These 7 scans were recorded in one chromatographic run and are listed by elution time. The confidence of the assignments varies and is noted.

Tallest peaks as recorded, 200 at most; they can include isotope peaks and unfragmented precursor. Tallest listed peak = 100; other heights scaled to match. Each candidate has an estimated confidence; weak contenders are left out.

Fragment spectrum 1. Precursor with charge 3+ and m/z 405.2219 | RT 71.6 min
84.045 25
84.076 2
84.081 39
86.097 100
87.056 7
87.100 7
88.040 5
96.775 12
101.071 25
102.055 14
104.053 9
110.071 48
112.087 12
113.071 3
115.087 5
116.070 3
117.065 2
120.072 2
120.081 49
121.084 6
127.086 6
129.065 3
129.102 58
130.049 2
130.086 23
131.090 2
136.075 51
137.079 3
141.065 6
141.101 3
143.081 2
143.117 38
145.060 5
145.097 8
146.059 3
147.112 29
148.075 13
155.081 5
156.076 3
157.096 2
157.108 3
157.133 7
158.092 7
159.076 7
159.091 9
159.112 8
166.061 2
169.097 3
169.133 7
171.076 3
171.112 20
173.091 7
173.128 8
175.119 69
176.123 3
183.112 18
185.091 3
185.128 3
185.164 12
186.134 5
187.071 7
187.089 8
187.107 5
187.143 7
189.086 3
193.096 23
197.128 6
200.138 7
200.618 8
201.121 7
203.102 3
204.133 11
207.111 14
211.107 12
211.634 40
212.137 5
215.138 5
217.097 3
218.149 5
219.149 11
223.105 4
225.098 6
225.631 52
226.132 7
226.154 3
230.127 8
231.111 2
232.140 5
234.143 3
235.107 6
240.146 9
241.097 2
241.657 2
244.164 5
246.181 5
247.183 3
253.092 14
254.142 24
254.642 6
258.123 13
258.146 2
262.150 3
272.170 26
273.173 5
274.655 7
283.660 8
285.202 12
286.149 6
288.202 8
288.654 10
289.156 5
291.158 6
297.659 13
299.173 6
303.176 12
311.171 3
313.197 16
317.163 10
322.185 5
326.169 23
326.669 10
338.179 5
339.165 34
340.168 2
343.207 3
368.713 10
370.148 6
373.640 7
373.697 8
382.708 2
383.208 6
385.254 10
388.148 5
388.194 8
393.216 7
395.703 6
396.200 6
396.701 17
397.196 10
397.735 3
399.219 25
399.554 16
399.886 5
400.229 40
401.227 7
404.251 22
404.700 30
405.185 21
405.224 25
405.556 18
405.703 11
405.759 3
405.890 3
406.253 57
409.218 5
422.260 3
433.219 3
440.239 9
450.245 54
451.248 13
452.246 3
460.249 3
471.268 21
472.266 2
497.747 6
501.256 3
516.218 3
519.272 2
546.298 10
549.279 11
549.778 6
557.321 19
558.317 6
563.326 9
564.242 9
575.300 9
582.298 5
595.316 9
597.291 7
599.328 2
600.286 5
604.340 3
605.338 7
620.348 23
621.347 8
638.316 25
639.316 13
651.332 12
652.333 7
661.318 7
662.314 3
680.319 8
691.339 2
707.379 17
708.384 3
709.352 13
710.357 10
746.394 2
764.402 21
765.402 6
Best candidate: (cam)-RVHGSGLFQR (65%)
Annotated peaks:
ion	m/z
immonium Q-NH3	84.05
immonium L/I	86.10
immonium L/I isotope	87.10
immonium Q	101.07
immonium H	110.07
immonium R-NH3	112.09
immonium F	120.08
immonium F isotope	121.08
y1-H2O	157.11
y1-NH3	158.09
y1	175.12
y1 isotope	176.12
a1	186.13
b3²⁺	225.63
b3²⁺ isotope	226.13
b4²⁺	254.14
b4²⁺ isotope	254.64
a2	285.20
y2-NH3	286.15
b5-H2O²⁺	288.65
b5-H2O²⁺ isotope	289.16
b5²⁺	297.66
y2	303.18
b2	313.20
b6-H2O²⁺	317.16
b6²⁺	326.17
b6²⁺ isotope	326.67
y7-H2O²⁺	373.70
b7²⁺	382.71
prec-H2O³⁺	399.22
prec-H2O³⁺ isotope	399.55
prec-H2O³⁺ 2nd isotope	399.89
prec³⁺	405.22
prec³⁺ isotope	405.56
prec³⁺ 2nd isotope	405.89
a3	422.26
y3-NH3	433.22
y3	450.25
y3 isotope	451.25
y4-NH3	546.30
y4	563.33
y5	620.35
y5 isotope	621.35
b6	651.33
b6 isotope	652.33
y6	707.38
y6 isotope	708.38
b7-H2O	746.39
b7	764.40
b7 isotope	765.40

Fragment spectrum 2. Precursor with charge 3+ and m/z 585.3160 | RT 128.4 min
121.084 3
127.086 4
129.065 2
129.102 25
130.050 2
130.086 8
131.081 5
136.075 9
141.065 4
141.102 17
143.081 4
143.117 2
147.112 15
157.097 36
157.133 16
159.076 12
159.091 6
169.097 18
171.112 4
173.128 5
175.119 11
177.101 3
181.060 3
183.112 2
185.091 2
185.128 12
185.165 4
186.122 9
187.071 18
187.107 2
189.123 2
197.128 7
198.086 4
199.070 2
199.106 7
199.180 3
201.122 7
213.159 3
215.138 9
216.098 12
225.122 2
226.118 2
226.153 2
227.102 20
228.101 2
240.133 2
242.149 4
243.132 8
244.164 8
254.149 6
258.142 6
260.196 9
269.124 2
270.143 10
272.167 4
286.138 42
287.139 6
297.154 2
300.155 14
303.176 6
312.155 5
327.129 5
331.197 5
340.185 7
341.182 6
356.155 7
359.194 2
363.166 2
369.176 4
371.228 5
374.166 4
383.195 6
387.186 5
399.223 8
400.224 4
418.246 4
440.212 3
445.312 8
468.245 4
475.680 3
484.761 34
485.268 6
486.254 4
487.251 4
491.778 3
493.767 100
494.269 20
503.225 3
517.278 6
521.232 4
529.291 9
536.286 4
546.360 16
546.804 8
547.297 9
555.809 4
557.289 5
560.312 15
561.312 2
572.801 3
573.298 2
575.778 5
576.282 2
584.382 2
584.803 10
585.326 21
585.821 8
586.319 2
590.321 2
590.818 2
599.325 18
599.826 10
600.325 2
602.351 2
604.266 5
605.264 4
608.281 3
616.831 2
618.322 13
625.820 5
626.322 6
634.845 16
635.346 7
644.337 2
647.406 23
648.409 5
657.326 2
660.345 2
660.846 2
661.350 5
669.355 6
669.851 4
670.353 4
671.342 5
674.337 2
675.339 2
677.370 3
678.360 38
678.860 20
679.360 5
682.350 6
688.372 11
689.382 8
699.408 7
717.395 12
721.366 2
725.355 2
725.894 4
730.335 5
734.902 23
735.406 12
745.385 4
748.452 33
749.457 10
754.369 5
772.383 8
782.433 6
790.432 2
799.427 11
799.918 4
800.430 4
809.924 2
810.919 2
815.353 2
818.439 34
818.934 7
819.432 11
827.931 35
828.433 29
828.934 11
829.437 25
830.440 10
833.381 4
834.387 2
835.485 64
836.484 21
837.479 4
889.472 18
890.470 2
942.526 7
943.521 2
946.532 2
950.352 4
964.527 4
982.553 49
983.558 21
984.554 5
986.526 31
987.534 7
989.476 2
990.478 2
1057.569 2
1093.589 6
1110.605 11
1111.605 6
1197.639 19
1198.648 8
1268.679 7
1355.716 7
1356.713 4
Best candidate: VGELSASQFSTTTK(cam)LK (90%)
Matched intensity: 52%
Annotated peaks:
ion	m/z
a2	129.10
y1-NH3	130.09
internal SA-CO	131.08
internal SA-H2O	141.07
y1	147.11
b2	157.10
internal SA	159.08
internal LS-CO	173.13
internal LS-H2O	183.11
internal GE	187.07
internal SQ-H2O	198.09
internal LS	201.12
internal EL-CO	215.14
internal SQ	216.10
internal EL-H2O	225.12
internal EL	243.13
a3	258.14
y2	260.20
b3	286.14
b3 isotope	287.14
internal GEL	300.16
internal LSAS	359.19
internal SQF	363.17
a4	371.23
internal SASQ	374.17
internal GELS	387.19
b4	399.22
b4 isotope	400.22
y7²⁺	418.25
y3	445.31
b5-H2O	468.25
b5	486.25
y8²⁺	491.78
y4	546.36
y9-H2O²⁺	546.80
y9-NH3²⁺	547.30
y9²⁺	555.81
b6	557.29
y10-H2O²⁺	590.32
y10-H2O²⁺ isotope	590.82
y10²⁺	599.33
y10²⁺ isotope	599.83
y10²⁺ 2nd isotope	600.33
y11²⁺	634.85
y11²⁺ isotope	635.35
y5	647.41
y5 isotope	648.41
y12-H2O²⁺	669.36
y12-H2O²⁺ isotope	669.85
y12-H2O²⁺ 2nd isotope	670.35
y12²⁺	678.36
y12²⁺ isotope	678.86
y12²⁺ 2nd isotope	679.36
y13-H2O²⁺	725.89
y13²⁺	734.90
y13²⁺ isotope	735.41
y6	748.45
y6 isotope	749.46
b8-H2O	754.37
b8	772.38
y14²⁺	799.43
y15²⁺	827.93
y15²⁺ isotope	828.43
y15²⁺ 2nd isotope	828.93
y7	835.49
y7 isotope	836.48
y8	982.55
y8 isotope	983.56
y8 2nd isotope	984.55
y9-NH3	1093.59
y9	1110.61
y9 isotope	1111.61
y10	1197.64
y10 isotope	1198.65
y11	1268.68
y12	1355.72
y12 isotope	1356.71

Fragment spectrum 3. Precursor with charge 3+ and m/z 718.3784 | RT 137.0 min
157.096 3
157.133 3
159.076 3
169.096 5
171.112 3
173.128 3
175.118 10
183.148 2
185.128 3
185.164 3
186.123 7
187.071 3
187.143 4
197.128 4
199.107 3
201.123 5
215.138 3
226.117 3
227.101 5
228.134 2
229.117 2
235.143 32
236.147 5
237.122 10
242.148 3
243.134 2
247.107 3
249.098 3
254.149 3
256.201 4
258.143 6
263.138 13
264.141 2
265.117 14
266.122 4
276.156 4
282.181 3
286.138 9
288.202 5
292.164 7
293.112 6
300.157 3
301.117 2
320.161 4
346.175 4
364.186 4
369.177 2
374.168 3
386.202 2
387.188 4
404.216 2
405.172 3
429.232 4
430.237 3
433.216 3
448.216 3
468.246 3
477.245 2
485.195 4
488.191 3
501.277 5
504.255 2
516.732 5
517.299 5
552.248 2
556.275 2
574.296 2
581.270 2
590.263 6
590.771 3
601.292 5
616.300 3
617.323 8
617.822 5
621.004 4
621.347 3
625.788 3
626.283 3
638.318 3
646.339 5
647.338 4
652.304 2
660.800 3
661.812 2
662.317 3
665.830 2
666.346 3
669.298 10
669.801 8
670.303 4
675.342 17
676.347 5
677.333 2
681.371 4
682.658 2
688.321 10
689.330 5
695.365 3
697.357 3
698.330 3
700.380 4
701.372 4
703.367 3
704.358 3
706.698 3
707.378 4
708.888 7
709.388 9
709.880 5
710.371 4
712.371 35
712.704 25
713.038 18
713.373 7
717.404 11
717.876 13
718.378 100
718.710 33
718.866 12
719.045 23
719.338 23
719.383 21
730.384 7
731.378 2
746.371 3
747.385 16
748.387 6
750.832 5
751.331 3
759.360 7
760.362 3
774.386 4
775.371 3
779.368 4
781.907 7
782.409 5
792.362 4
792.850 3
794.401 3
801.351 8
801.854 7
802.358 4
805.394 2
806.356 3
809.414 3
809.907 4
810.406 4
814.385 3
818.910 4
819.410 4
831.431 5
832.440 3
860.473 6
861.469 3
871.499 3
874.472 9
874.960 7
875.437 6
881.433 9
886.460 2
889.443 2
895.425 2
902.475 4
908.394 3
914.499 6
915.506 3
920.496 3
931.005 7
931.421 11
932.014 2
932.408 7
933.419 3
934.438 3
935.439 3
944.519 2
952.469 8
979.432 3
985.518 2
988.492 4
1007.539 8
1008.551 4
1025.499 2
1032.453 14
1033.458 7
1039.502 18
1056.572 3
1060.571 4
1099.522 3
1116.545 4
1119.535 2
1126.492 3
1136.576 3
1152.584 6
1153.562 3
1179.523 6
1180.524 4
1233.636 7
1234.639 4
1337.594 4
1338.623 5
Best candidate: EYLK(cam)SNKPEFITEIQEK (85%)
Matched intensity: 39%
Annotated peaks:
ion	m/z
y2-H2O	258.14
a2	265.12
a2 isotope	266.12
y2	276.16
b2	293.11
internal PEF	374.17
y3-H2O	386.20
y3-NH3	387.19
y3	404.22
y4	517.30
b4-NH3	574.30
y10²⁺	617.32
y10²⁺ isotope	617.82
y15³⁺	621.00
b10-H2O²⁺	638.32
y5	646.34
y5 isotope	647.34
y11²⁺	681.37
b11-NH3²⁺	695.37
prec-H2O³⁺	712.37
prec-H2O³⁺ isotope	712.70
prec-H2O³⁺ 2nd isotope	713.04
prec-H2O³⁺ 3rd isotope	713.37
prec³⁺	718.38
prec³⁺ isotope	718.71
prec³⁺ 2nd isotope	719.05
prec³⁺ 3rd isotope	719.38
y6	747.39
y6 isotope	748.39
b6-H2O	774.39
b6-NH3	775.37
y13²⁺	781.91
y13²⁺ isotope	782.41
b13-H2O²⁺	809.91
b13-H2O²⁺ isotope	810.41
b13²⁺	818.91
b13²⁺ isotope	819.41
y7	860.47
y7 isotope	861.47
y14²⁺	874.47
b7-H2O	902.48
b7	920.50
y15²⁺	931.01
y8	1007.54
y8 isotope	1008.55
y9	1136.58
y10	1233.64
y10 isotope	1234.64

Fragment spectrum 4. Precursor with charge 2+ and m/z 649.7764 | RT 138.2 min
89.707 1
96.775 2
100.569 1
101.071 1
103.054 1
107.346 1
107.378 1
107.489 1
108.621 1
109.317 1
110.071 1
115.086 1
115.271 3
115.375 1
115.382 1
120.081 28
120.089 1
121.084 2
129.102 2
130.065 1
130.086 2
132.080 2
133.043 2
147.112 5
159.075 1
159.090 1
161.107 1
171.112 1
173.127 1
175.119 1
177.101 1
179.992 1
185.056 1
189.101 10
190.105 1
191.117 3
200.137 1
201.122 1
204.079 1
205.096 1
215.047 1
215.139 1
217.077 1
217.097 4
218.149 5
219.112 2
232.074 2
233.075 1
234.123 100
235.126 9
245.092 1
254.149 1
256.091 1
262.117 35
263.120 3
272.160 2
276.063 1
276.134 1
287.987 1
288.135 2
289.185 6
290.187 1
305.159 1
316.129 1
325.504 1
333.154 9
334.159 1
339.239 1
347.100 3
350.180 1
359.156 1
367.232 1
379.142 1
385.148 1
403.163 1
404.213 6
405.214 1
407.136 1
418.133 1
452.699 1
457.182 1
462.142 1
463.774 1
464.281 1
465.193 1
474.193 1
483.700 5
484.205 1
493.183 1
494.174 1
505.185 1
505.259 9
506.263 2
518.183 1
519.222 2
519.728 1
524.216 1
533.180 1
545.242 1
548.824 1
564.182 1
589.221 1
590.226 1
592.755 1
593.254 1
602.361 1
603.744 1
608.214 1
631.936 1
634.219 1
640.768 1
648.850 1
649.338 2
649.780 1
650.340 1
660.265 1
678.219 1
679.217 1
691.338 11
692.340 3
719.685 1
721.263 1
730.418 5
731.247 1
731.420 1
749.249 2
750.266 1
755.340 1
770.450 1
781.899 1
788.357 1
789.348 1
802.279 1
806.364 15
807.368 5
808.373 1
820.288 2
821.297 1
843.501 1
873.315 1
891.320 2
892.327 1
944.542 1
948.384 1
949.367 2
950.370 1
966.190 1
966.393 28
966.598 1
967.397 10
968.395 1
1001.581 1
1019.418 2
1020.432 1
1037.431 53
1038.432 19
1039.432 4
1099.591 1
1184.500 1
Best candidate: (cam)-GFAC(cam)DWTDAAK (75%)
Annotated peaks:
ion	m/z
immonium F	120.08
immonium F isotope	121.08
y1-H2O	129.10
y1-NH3	130.09
immonium C(cam)	133.04
y1	147.11
immonium W	159.09
internal FA-CO	191.12
y2-H2O	200.14
y2-NH3	201.12
internal AC(cam)-CO	204.08
y2	218.15
internal FA	219.11
internal AC(cam)	232.07
a2	234.12
a2 isotope	235.13
b2	262.12
b2 isotope	263.12
y3-NH3	272.16
internal C(cam)D	276.06
internal WT	288.14
y3	289.19
y3 isotope	290.19
a3	305.16
b3	333.15
b3 isotope	334.16
internal AC(cam)D	347.10
internal TDAA	359.16
internal FAC(cam)	379.14
internal DWT-H2O	385.15
internal DWT	403.16
y4	404.21
y4 isotope	405.21
internal C(cam)DW	462.14
a4	465.19
internal WTDA	474.19
y8²⁺	483.70
y8²⁺ isotope	484.21
b4	493.18
y5	505.26
y5 isotope	506.26
internal DWTD	518.18
y9²⁺	519.22
y9²⁺ isotope	519.73
internal AC(cam)DW	533.18
y10²⁺	592.76
y10²⁺ isotope	593.25
b5	608.21
prec-H2O²⁺	640.77
y6	691.34
y6 isotope	692.34
y7-H2O	788.36
y7	806.36
y7 isotope	807.37
y7 2nd isotope	808.37
y8-H2O	948.38
y8-NH3	949.37
y8-NH3 isotope	950.37
y8	966.39
y8 isotope	967.40
y8 2nd isotope	968.40
y9-H2O	1019.42
y9	1037.43
y9 isotope	1038.43
y9 2nd isotope	1039.43
y10	1184.50

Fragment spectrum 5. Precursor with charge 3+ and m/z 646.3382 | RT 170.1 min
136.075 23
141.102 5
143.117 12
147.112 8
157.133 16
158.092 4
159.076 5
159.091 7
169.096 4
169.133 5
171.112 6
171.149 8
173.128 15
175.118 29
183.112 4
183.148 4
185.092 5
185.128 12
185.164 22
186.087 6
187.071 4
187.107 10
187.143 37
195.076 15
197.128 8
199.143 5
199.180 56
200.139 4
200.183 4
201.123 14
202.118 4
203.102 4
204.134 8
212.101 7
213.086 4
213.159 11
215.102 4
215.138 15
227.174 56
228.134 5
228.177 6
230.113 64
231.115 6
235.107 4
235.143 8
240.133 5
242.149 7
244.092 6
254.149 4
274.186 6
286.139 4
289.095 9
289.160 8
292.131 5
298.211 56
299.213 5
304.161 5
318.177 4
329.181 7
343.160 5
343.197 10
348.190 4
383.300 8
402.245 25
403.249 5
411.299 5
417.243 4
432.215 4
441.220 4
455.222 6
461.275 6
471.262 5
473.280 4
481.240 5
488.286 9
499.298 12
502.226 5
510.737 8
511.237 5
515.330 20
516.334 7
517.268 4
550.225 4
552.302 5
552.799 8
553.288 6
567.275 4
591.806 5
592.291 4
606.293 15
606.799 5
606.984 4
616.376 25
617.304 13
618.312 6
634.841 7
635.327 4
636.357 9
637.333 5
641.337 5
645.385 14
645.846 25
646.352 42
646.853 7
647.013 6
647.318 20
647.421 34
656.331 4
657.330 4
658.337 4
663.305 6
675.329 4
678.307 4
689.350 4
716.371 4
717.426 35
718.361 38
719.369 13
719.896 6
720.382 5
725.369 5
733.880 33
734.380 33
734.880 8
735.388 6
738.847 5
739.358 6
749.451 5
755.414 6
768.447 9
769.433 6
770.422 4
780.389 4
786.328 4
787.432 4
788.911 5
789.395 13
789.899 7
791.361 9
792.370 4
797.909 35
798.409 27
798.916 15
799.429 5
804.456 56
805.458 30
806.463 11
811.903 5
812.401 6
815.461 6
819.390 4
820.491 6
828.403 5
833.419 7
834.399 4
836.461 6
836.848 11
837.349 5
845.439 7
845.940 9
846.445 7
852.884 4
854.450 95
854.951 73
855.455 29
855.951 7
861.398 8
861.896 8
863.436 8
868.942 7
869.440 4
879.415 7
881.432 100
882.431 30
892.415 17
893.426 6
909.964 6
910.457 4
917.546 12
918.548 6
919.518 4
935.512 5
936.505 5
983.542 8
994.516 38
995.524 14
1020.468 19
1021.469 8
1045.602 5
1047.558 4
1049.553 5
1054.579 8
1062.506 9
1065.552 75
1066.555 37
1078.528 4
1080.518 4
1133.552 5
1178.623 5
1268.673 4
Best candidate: TQLQGQVDQLSTTIINR and a sodium ion in place of a proton (+21.982 Da), position not fixed by the fragments (90%)
Annotated peaks:
ion	m/z
y1-NH3	158.09
y1	175.12
a2	202.12
b2-H2O	212.10
b2-NH3	213.09
b2	230.11
b2 isotope	231.12
y2	289.16
internal QLS	329.18
b3	343.20
y3	402.25
y3 isotope	403.25
y4	515.33
y4 isotope	516.33
y10²⁺	591.81
y5	616.38
y11²⁺	641.34
b6	656.33
y6	717.43
y13-NH3²⁺	725.37
y13²⁺	733.88
y13²⁺ isotope	734.38
y13²⁺ 2nd isotope	734.88
y7-NH3	787.43
y14-H2O²⁺	788.91
y14-NH3²⁺	789.40
y14-NH3²⁺ isotope	789.90
y14²⁺	797.91
y14²⁺ isotope	798.41
y14²⁺ 2nd isotope	798.92
y7	804.46
y7 isotope	805.46
y7 2nd isotope	806.46
y15-H2O²⁺	845.44
y15-NH3²⁺	845.94
y15-NH3²⁺ isotope	846.45
y15²⁺	854.45
y15²⁺ isotope	854.95
y15²⁺ 2nd isotope	855.46
y15²⁺ 3rd isotope	855.95
b8	892.42
b8 isotope	893.43
y16-NH3²⁺	909.96
y8	917.55
y8 isotope	918.55
b9	1020.47
b9 isotope	1021.47
y9	1045.60
b10	1133.55

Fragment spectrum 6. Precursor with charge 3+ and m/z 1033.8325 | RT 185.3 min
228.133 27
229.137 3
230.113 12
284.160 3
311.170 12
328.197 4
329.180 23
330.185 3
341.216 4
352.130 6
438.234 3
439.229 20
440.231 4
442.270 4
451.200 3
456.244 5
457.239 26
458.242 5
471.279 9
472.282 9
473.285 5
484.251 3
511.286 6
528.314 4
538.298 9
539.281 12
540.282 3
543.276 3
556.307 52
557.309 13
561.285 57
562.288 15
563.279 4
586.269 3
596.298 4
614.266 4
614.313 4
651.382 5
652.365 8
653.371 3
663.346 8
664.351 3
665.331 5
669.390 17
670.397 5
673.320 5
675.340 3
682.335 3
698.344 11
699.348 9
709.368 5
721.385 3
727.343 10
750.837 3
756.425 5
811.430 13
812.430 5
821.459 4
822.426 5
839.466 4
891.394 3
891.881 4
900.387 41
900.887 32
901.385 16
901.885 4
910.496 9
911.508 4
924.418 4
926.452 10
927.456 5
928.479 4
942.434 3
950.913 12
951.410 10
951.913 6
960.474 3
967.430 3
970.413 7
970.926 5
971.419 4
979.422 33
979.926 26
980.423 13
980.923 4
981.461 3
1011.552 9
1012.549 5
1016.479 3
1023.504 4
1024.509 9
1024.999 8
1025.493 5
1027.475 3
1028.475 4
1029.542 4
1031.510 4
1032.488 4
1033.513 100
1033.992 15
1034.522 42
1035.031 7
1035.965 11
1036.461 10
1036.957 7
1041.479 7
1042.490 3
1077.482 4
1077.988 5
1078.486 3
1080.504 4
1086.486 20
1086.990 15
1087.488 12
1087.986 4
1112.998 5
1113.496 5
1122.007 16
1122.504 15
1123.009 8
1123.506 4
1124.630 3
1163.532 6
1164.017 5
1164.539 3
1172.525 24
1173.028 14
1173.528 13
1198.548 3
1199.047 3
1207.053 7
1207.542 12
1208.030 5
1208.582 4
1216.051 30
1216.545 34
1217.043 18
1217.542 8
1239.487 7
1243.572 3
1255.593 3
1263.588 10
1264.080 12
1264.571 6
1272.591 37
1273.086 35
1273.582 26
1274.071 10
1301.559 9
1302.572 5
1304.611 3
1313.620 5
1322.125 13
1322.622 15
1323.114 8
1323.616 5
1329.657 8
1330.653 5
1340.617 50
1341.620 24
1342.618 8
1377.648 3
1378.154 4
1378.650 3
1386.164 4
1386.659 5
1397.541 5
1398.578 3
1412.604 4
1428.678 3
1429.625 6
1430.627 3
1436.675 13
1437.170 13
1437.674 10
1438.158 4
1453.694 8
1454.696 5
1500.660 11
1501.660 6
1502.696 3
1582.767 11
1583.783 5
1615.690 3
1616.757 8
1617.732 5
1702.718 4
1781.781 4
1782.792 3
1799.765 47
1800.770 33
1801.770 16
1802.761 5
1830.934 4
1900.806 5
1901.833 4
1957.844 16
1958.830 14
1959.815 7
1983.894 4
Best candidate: (cam)-GLTQVLSTATLGTPSDAQEMDDLHPSTEK (50%)
Annotated peaks:
ion	m/z
b2	228.13
b2 isotope	229.14
internal TQ	230.11
b3-H2O	311.17
b3	329.18
b3 isotope	330.19
internal QVL	341.22
b4-H2O	439.23
b4-H2O isotope	440.23
b4	457.24
b4 isotope	458.24
a5	528.31
b5-H2O	538.30
b5-NH3	539.28
b5-NH3 isotope	540.28
y5-H2O	543.28
b5	556.31
b5 isotope	557.31
y5	561.29
y5 isotope	562.29
b6-H2O	651.38
b6-NH3	652.37
b6-NH3 isotope	653.37
b6	669.39
b6 isotope	670.40
y6	698.34
y6 isotope	699.35
y13²⁺	750.84
b7	756.43
y7	811.43
y7 isotope	812.43
b8-H2O	839.47
y16-H2O²⁺	891.39
y16-NH3²⁺	891.88
y16²⁺	900.39
y16²⁺ isotope	900.89
y16²⁺ 2nd isotope	901.39
y16²⁺ 3rd isotope	901.89
b9-H2O	910.50
b9-H2O isotope	911.51
y8	926.45
y8 isotope	927.46
y17²⁺	950.91
y17²⁺ isotope	951.41
y17²⁺ 2nd isotope	951.91
y18-H2O²⁺	970.41
y18²⁺	979.42
y18²⁺ isotope	979.93
y18²⁺ 2nd isotope	980.42
y18²⁺ 3rd isotope	980.92
b10-H2O	1011.55
b10-H2O isotope	1012.55
b10	1029.54
y19²⁺	1035.97
y19²⁺ isotope	1036.46
y19²⁺ 2nd isotope	1036.96
y9	1041.48
y9 isotope	1042.49
y20-H2O²⁺	1077.48
y20-H2O²⁺ isotope	1077.99
y20-H2O²⁺ 2nd isotope	1078.49
y20²⁺	1086.49
y20²⁺ isotope	1086.99
y20²⁺ 2nd isotope	1087.49
y20²⁺ 3rd isotope	1087.99
y21-H2O²⁺	1113.00
y21-H2O²⁺ isotope	1113.50
y21²⁺	1122.01
y21²⁺ isotope	1122.50
y21²⁺ 2nd isotope	1123.01
y21²⁺ 3rd isotope	1123.51
b11-H2O	1124.63
y22-H2O²⁺	1163.53
y22-NH3²⁺	1164.02
y10	1172.53
y10 isotope	1173.53
y23-H2O²⁺	1207.05
y23²⁺	1216.05
y23²⁺ isotope	1216.55
y23²⁺ 2nd isotope	1217.04
y23²⁺ 3rd isotope	1217.54
y24-H2O²⁺	1263.59
y24-H2O²⁺ isotope	1264.08
y24-H2O²⁺ 2nd isotope	1264.57
y24²⁺	1272.59
y24²⁺ isotope	1273.09
y24²⁺ 2nd isotope	1273.58
y11	1301.56
y11 isotope	1302.57
y25-NH3²⁺	1313.62
y25²⁺	1322.13
y25²⁺ isotope	1322.62
y25²⁺ 2nd isotope	1323.11
y25²⁺ 3rd isotope	1323.62
y26-NH3²⁺	1377.65
y26-NH3²⁺ isotope	1378.15
y26-NH3²⁺ 2nd isotope	1378.65
y26²⁺	1386.16
y26²⁺ isotope	1386.66
y12-NH3	1412.60
y12	1429.63
y12 isotope	1430.63
y27²⁺	1436.68
y27²⁺ isotope	1437.17
y27²⁺ 2nd isotope	1437.67
y13	1500.66
y13 isotope	1501.66
y14	1615.69
y15	1702.72
y16-H2O	1781.78
y16-H2O isotope	1782.79
y16	1799.77
y16 isotope	1800.77
y16 2nd isotope	1801.77
y16 3rd isotope	1802.76
y17	1900.81
y18	1957.84

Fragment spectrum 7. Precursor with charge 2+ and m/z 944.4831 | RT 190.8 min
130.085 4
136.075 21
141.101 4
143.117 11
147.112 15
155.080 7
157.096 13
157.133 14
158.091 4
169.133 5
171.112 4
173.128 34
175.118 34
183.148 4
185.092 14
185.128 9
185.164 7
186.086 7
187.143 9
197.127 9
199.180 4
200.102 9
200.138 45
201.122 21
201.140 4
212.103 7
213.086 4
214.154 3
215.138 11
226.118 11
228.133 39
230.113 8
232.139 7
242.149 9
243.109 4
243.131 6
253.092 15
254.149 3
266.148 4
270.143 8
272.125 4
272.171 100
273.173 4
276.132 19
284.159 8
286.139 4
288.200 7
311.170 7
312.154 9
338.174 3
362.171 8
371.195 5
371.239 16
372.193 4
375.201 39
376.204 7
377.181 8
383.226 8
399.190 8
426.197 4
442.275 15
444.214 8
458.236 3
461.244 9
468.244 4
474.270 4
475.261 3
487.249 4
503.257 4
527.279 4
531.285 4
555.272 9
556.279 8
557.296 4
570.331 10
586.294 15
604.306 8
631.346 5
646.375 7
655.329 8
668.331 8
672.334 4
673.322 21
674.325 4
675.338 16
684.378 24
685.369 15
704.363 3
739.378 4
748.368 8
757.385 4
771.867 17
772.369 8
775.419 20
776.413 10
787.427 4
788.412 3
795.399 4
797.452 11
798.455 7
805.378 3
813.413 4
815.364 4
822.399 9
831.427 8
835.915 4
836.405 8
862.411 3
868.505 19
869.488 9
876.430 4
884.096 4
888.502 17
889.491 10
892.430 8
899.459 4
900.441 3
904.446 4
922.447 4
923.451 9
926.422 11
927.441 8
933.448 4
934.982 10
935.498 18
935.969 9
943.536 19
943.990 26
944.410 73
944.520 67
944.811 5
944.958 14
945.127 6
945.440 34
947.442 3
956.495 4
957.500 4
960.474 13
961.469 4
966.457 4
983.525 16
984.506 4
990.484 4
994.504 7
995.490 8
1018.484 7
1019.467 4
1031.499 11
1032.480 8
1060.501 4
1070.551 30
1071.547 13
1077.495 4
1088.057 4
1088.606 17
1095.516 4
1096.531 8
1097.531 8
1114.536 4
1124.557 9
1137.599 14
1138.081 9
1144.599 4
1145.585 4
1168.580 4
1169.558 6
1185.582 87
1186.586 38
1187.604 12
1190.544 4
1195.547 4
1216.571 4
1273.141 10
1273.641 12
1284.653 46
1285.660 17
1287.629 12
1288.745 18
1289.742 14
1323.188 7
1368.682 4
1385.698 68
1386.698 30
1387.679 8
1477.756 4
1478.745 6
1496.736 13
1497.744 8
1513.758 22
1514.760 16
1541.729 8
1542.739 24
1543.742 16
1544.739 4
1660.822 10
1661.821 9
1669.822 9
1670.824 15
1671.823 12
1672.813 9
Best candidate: NLFQTVDSDALNQAVPR (99%)
Matched intensity: 45%
Annotated peaks:
ion	m/z
internal AV-CO	143.12
internal AL-CO	157.13
y1-NH3	158.09
internal VP-CO	169.13
internal AV	171.11
internal TV-CO	173.13
y1	175.12
internal AL	185.13
internal VP	197.13
internal QA	200.10
a2	200.14
internal TV	201.12
a2 isotope	201.14
internal QT-H2O	212.10
b2	228.13
internal QT	230.11
internal NQ	243.11
y2	272.17
y2 isotope	273.17
internal FQ	276.13
y3	371.24
b3	375.20
b3 isotope	376.20
internal FQT	377.18
y4	442.28
a4	475.26
b4	503.26
y5	570.33
b5-H2O	586.29
b5	604.31
y6	684.38
b6-H2O	685.37
y14-H2O²⁺	748.37
y14²⁺	757.39
y7	797.45
y7 isotope	798.46
y15-NH3²⁺	822.40
y8	868.51
prec-NH3²⁺	935.97
y9	983.53
y10	1070.55
y10 isotope	1071.55
y11	1185.58
y11 isotope	1186.59
y12	1284.65
y12 isotope	1285.66
y13-NH3	1368.68
y13	1385.70
y13 isotope	1386.70
y14-NH3	1496.74
y14-NH3 isotope	1497.74
y14	1513.76
y14 isotope	1514.76
y15	1660.82
y15 isotope	1661.82

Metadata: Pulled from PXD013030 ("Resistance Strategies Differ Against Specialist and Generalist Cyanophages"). Sample details: organism: Synechococcus; treatment: cyanophage infection. Enzyme used for proteolysis: trypsin. MS/MS on Q Exactive, fragmentation by HCD.